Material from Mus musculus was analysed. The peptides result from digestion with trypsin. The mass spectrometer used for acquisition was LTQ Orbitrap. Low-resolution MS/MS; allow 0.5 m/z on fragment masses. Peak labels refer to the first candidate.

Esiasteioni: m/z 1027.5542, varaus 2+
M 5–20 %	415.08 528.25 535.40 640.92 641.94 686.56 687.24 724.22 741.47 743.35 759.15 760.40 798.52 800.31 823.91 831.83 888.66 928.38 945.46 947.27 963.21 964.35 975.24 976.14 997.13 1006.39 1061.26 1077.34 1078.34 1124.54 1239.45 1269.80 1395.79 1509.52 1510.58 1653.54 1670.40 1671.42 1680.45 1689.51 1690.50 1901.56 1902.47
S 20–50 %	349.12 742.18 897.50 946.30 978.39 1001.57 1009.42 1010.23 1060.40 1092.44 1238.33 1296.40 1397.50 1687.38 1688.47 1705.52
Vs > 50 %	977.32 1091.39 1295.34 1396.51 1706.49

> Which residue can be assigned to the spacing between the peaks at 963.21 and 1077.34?
The residue mass of asparagine (N) is 114.04, which matches the gap of 114.13.

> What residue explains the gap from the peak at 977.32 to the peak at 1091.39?
Between the peaks lies a gap of 114.07, matching asparagine (N), for which the residue mass is 114.04.

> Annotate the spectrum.
349.12 is y3 | 528.25 is b5-NH3 | 742.18 is b7-NH3 | 743.35 is b7-NH3 isotope | 759.15 is b7 | 831.83 is y16-H2O^2+ | 897.50 is y17^2+ | 946.30 is b9-NH3 | 947.27 is b9-NH3 isotope | 963.21 is b9 | 964.35 is b9 isotope | 977.32 is y9 | 978.39 is y9 isotope | 1060.40 is b10-NH3 | 1061.26 is b10-NH3 isotope | 1077.34 is b10 | 1078.34 is b10 isotope | 1091.39 is y10 | 1092.44 is y10 isotope | 1238.33 is y11 | 1239.45 is y11 isotope | 1295.34 is y12 | 1296.40 is y12 isotope | 1396.51 is y13 | 1397.50 is y13 isotope | 1509.52 is y14 | 1510.58 is y14 isotope | 1705.52 is b16 | 1706.49 is b16 isotope

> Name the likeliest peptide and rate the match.
FLLGNLTGFNPETDSVPVK[Label:13C(6)] (very strong)

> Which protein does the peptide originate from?
Isoleucine--tRNA ligase, mitochondrial (Iars2, Q8BIJ6), residues 732 to 750.